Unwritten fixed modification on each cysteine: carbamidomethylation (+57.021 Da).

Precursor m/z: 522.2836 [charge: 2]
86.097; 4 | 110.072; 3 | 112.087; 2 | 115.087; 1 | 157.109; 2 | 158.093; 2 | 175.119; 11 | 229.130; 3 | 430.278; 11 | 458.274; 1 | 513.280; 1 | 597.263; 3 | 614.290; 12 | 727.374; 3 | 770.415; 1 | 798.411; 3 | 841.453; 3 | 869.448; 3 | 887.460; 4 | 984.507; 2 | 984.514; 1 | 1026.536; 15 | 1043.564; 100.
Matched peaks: 175.12: y_1, 430.28: y_4, 887.46: y_9, 614.29: b_6, 727.37: b_7, 798.41: b_8, 869.45: b_9, 157.11: y_1-H2O, 158.09: y_1-NH3, 229.13: y_2-NH3, 597.26: b_6-NH3, 770.42: a_8, 841.45: a_9, 513.28: p-H2O^2, 1043.56: p, 86.10: immonium L/I, 112.09: immonium R-NH3
Sequence: RGGEVDLAAR
ID confidence: 99%
Calculated mass: 1042.5520 Da | Mass error: +0.7 ppm | Explained intensity: 88% | Bond coverage: 5 of 9 | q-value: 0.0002 | From protein: DNA-directed RNA polymerase subunit beta (rpoB, A0ABY3Z409) | Species: Streptomyces rimosus | Neutral mass: 1042.553 Da

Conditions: The sample analysed here came from Streptomyces rimosus subsp. rimosus. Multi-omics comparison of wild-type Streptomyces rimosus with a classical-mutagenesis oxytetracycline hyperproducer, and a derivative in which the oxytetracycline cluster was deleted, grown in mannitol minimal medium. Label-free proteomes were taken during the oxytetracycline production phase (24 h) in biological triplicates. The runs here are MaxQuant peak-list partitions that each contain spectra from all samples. Sample conditions: material: cells. Digestion protease: trypsin. Acquired on Q Exactive HF. Where isotope peaks gave a fragment's charge, it was converted to its singly charged m/z.